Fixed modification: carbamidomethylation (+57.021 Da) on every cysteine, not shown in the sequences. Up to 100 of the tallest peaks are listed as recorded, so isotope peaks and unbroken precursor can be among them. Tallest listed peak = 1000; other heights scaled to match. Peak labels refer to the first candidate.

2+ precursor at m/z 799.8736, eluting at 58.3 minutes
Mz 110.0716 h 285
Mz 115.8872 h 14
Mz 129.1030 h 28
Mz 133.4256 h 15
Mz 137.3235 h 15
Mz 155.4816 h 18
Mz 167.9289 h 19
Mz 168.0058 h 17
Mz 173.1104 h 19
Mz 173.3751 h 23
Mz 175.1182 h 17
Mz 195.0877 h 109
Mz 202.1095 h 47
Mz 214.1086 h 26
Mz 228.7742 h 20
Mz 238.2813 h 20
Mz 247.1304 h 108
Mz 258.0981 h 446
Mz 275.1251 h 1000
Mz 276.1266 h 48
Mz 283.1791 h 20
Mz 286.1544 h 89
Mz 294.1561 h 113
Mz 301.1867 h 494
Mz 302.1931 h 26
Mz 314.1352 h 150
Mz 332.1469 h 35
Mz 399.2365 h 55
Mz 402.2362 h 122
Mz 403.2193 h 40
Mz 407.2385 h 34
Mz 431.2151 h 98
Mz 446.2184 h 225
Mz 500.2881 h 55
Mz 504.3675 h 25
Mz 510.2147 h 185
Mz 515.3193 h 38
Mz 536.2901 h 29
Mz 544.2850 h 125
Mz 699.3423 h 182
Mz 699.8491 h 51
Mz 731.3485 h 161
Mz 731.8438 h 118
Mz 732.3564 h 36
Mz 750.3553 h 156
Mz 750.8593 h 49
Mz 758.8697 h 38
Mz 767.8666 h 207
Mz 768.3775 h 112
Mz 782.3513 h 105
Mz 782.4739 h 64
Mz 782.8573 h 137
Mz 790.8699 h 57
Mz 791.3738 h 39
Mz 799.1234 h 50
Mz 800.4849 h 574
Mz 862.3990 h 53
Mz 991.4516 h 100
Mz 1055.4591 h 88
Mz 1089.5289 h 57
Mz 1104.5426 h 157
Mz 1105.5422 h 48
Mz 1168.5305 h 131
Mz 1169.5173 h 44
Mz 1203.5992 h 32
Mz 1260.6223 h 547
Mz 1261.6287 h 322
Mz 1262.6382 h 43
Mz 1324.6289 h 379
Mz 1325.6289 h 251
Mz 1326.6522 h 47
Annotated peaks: y1 at 175.12 | y4 at 510.21 | y9 at 1055.46 | y10 at 1168.53 | y12 at 1324.63 | y13++ at 731.35 | b2 at 275.13 | b3 at 332.15 | b4 at 431.22 | b10 at 1089.53 | y4-CH4SO at 446.22 | y9-CH4SO at 991.45 | y10-CH4SO at 1104.54 | y11-CH4SO at 1203.60 | y12-CH4SO at 1260.62 | y13-CH4SO++ at 699.34 | b3-H2O at 314.14 | a2 at 247.13 | a4 at 403.22 | parent-H2O++ at 790.87 | int. HGV at 294.16 | int. HGVI at 407.24 | immonium H at 110.07 | b2 iso1 at 276.13 | y13-CH4SO++ iso1 at 699.85 | y13++ iso1 at 731.84 | parent-H2O++ iso1 at 791.37 | y10-CH4SO iso1 at 1105.54 | y12-CH4SO iso1 at 1261.63 | y12-CH4SO iso2 at 1262.64 | y12 iso1 at 1325.63
ID: HHGVIETSLDM[Oxidation]GMR (50%); HHGVIETSLDMGM[Oxidation]R (50%)
Protein: Small ribosomal subunit protein bS6 (rpsF, P56013); Precursor neutral mass: 1597.733 Da

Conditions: Sample conditions: organism: Helicobacter pylori. Digestion of the proteins employed trypsin.